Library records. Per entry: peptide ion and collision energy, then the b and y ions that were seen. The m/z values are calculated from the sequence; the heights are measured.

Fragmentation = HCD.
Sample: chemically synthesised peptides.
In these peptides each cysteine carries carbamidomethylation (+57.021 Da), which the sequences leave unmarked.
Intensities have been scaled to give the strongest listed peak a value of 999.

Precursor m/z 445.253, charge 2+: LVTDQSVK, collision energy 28
147.113,40(y1) 213.160,140(b2) 246.181,20(y2) 333.213,50(y3) 461.272,100(y4)
576.299,60(y5) 677.346,999(y6) 776.415,170(y7)

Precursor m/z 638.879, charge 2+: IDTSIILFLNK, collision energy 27
147.113,60(y1) 229.118,619(b2) 261.156,350(y2) 330.166,170(b3) 374.240,230(y3)
417.198,160(b4) 430.784,10(y7(2+)) 521.308,410(y4) 524.824,30(y9(2+)) 530.282,200(b5)
634.392,579(y5) 643.366,100(b6) 747.476,999(y6) 756.450,30(b7) 860.560,350(y7)
903.519,30(b8) 947.592,330(y8) 1048.640,619(y9) 1163.667,320(y10)

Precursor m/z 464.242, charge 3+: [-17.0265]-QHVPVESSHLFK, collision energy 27
147.113,60(y1) 249.098,799(b2) 272.666,40(y4(2+)) 294.181,80(y2) 316.182,20(y5(2+))
348.167,450(b3) 359.698,80(y6(2+)) 407.265,50(y3) 424.219,30(y7(2+)) 445.219,40(b4)
473.753,30(y8(2+)) 492.730,50(b9(2+)) 522.280,999(y9(2+)) 544.288,110(b5) 549.272,50(b10(2+))
571.814,140(y10(2+)) 622.807,20(b11(2+)) 631.356,70(y5) 673.330,40(b6) 718.388,170(y6)
847.431,250(y7) 946.499,80(y8)

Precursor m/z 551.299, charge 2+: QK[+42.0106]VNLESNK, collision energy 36
147.113,410(y1) 261.156,440(y2) 299.171,400(b2) 348.188,979(y3) 398.240,120(b3)
477.230,549(y4) 512.283,30(b4) 590.314,410(y5) 704.357,999(y6) 803.426,979(y7)
955.484,30(b8) 973.531,110(y8)

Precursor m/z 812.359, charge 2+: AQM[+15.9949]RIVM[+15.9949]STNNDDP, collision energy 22
116.071,70(y1) 231.098,70(y2) 574.210,50(y5) 582.779,20(b10(2+)) 616.324,50(b5)
639.800,70(b11(2+)) 697.314,160(b12(2+)) 715.392,170(b6) 754.827,999(b13(2+)) 762.290,70(y7)
862.427,130(b7) 909.325,40(y8) 949.459,40(b8) 1008.394,30(y9) 1050.507,100(b9)
1164.550,30(b10) 1393.620,40(b12) 1508.647,40(b13)

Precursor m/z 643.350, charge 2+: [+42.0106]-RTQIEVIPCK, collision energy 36
147.113,160(y1) 199.119,20(b1) 300.167,30(b2) 307.143,410(y2) 335.680,70(b5(2+))
385.214,30(b6(2+)) 404.196,999(y3) 428.225,50(b3) 517.280,60(y4) 541.309,50(b4)
670.352,559(b5) 769.420,699(b6) 882.504,799(b7) 1139.588,60(b9)

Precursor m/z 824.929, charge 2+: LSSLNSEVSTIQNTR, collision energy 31
175.119,100(y1) 201.123,160(b2) 276.167,70(y2) 288.155,120(b3) 390.210,140(y3)
401.239,30(b4) 515.282,40(b5) 518.268,320(y4) 602.314,20(b6) 631.352,180(y5)
731.357,30(b7) 732.400,230(y6) 819.432,999(y7) 918.500,649(y8) 1047.543,320(y9)
1134.575,480(y10) 1248.618,480(y11) 1361.702,50(y12) 1448.734,40(y13) 1535.766,20(y14)

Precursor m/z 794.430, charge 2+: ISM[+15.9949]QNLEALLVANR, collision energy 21
175.119,60(y1) 289.162,180(y2) 348.159,60(b3) 360.199,999(y3) 459.267,549(y4)
476.217,100(b4) 572.352,440(y5) 590.260,170(b5) 685.436,220(y6) 694.372,430(y12(2+))
703.344,190(b6) 737.888,250(y13(2+)) 756.473,370(y7) 832.387,130(b7) 885.515,509(y8)
903.424,140(b8) 998.599,200(y9) 1016.508,240(b9) 1112.642,180(y10) 1129.592,230(b10)
1228.661,340(b11) 1240.701,160(y11) 1299.698,60(b12)

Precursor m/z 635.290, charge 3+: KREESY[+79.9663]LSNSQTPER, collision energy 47
175.119,999(y1) 201.111,50(y3(2+)) 285.203,140(b2) 304.162,80(y2) 315.664,70(y5(2+))
401.214,679(y3) 414.246,90(b3) 437.179,110(b6(2+)) 502.262,330(y4) 543.289,160(b4)
630.321,320(y5) 717.353,260(y6) 831.396,80(y7) 873.350,110(b6) 918.428,110(y8)

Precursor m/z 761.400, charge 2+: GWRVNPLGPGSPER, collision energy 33
175.119,999(y1) 244.108,333(b2) 400.209,333(b3) 699.342,666(y7) 823.457,333(b7)
909.479,999(y9) 1023.522,666(y10) 1121.585,333(b11) 1122.590,999(y11) 1347.680,666(b13)

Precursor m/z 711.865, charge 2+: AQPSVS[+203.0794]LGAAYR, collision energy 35
175.119,210(y1) 200.103,679(b2) 338.182,50(y2) 409.219,80(y3) 480.257,80(y4)
483.256,10(b5) 537.278,509(y5) 650.362,260(y6) 940.473,170(y7) 1039.542,60(y8)
1126.574,70(y9) 1223.627,999(y10)